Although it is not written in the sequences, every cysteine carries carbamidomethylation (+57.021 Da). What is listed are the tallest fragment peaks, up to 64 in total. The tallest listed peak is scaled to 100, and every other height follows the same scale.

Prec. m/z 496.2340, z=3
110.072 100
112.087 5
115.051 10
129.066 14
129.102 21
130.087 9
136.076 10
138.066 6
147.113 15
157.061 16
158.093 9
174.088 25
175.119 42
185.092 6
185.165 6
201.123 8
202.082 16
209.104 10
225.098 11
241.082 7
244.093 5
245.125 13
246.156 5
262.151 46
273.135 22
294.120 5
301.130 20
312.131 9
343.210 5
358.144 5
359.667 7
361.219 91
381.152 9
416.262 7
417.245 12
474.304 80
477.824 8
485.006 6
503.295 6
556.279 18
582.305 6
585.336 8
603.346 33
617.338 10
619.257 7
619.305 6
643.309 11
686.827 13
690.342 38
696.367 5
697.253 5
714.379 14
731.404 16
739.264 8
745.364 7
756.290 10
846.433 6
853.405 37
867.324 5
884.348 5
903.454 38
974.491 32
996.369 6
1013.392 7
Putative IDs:
1) NSSSHAGDQELVSR	99%
PTMs: none
Mass error: -0.4 ppm
Share of listed intensity explained: 68%
Bonds covered: 12 of 13
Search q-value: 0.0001
Protein: Eukaryotic translation elongation factor 1 delta a (guanine nucleotide exchange protein) (eef1da, A0A671VHR0)
Organism: Sparus aurata
Fragment annotation: {"175.119": "y1", "262.151": "y2", "361.219": "y3", "474.304": "y4", "603.346": "y5", "731.404": "y6", "846.433": "y7", "903.454": "y8", "974.491": "y9", "556.279": "y10²⁺", "643.309": "y12²⁺", "686.827": "y13²⁺", "202.082": "b2", "756.290": "b8", "884.348": "b9", "1013.392": "b10", "158.093": "y1-NH3", "245.125": "y2-NH3", "343.210": "y3-H2O", "585.336": "y5-H2O", "714.379": "y6-NH3", "312.131": "b7-H2O²⁺", "739.264": "b8-NH3", "867.324": "b9-NH3", "996.369": "b10-NH3", "174.088": "a2", "129.066": "internal-AG", "209.104": "internal-HA", "225.098": "internal-SH", "244.093": "internal-DQ", "381.152": "internal-HAGD", "110.072": "Imm-H", "112.087": "Imm-R-NH3"}

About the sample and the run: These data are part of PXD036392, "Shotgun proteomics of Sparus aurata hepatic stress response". The sample is from Sparus aurata. Sample conditions: material: liver; trial: overcrowding; time: 54 days. Enzyme: trypsin. Measured on Q Exactive.